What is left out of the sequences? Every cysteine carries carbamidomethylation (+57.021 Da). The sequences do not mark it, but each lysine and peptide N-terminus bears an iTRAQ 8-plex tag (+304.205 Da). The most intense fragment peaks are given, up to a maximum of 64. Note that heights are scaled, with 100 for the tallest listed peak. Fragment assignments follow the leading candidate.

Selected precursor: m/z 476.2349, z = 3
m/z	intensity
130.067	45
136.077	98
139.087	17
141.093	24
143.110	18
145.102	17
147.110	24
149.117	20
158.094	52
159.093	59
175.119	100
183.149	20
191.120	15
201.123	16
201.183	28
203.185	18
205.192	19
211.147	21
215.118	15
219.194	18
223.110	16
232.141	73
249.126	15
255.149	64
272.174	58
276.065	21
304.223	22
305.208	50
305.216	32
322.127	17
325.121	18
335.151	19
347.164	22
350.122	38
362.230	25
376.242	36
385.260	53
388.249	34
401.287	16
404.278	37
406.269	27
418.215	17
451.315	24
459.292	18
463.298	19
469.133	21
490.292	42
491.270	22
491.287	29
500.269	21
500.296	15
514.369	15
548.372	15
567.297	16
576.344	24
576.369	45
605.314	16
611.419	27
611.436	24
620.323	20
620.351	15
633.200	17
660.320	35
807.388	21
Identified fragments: {"175.119": "y1", "272.174": "y2", "385.260": "y3", "500.296": "y4", "660.320": "y5", "807.388": "y6", "491.287": "b1", "620.351": "b2", "158.094": "y1-17", "255.149": "y2-17", "463.298": "a1", "159.093": "imm(W)", "305.216": "intact tag"}
Candidate peptides:
1. WEFCDIPR (confidence 0.99)
Molecular formula: C58[13C]7H95N16[15N]O17S
Calculated monoisotopic mass: 1425.7018 Da
Precursor mass error: -13.2 ppm
Explained intensity: 30%
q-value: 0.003
From protein: Plasminogen (PLG, A0ABI7ZLQ3)
Measured neutral mass: 1425.683 Da
Order not shown by the fragments: none

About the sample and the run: Source species: Felis catus. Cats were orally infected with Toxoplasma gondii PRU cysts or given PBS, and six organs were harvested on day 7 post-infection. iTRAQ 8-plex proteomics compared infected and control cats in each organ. Conditions of this sample: time: 7 days post-infection. Proteolytic enzyme: trypsin. The data come from TripleTOF 5600.